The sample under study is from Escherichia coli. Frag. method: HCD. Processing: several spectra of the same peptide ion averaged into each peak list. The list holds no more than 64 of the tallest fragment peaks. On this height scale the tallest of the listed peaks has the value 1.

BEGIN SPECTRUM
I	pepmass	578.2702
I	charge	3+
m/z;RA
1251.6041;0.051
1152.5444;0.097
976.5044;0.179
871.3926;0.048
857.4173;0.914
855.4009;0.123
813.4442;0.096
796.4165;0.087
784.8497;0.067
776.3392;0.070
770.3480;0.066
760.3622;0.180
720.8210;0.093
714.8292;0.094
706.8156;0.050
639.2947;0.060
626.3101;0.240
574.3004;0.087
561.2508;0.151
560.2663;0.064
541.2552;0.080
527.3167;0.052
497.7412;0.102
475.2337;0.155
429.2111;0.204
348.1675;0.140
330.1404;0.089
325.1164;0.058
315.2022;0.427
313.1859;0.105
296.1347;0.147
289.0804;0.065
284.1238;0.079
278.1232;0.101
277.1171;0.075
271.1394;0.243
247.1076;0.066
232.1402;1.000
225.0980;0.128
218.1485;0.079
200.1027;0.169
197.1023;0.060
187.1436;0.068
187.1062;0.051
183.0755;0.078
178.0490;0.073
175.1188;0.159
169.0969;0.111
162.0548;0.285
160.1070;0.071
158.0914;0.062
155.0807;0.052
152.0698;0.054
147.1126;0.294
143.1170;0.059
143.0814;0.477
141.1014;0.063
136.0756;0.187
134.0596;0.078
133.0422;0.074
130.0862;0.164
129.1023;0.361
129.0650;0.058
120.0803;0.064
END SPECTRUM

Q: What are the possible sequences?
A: AAQY[Trioxidation]VASHPGEVC[Carbamidomethyl]PAK
Assignment confidence: near certain
Next best: -

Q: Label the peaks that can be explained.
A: 129.1023 [y1-H2O] | 130.0862 [y1-NH3] | 133.0422 [imm C(cam)] | 136.0756 [imm Y] | 141.1014 [int(PA-CO)] | 143.0814 [b2] | 147.1126 [y1] | 155.0807 [int(PG)] | 169.0969 [int(PA)] | 197.1023 [int(SH-CO)] | 200.1027 [int(AQ)] | 218.1485 [y2] | 225.0980 [int(SH)] | 271.1394 [b3] | 278.1232 [int(ASH-H2O)] | 284.1238 [int(PGE)] | 296.1347 [int(ASH)] | 315.2022 [y3] | 429.2111 [y8²⁺] | 475.2337 [y4] | 497.7412 [y9²⁺] | 541.2552 [y10²⁺] | 574.3004 [y5] | 626.3101 [y12²⁺] | 760.3622 [y7] | 857.4173 [y8] | 1152.5444 [y11] | 1251.6041 [y12]

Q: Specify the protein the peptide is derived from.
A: Alkyl hydroperoxide reductase C (ahpC, P0AE08), residues 154 to 169.

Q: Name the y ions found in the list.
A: y1, y2, y3, y4, y5, y7, y8, y9, y10, y11 and y12.

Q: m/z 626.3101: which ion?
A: The m/z 626.3101 peak is y12²⁺, meaning the last 12 residues (VASHPGEVCPAK), charge 2+.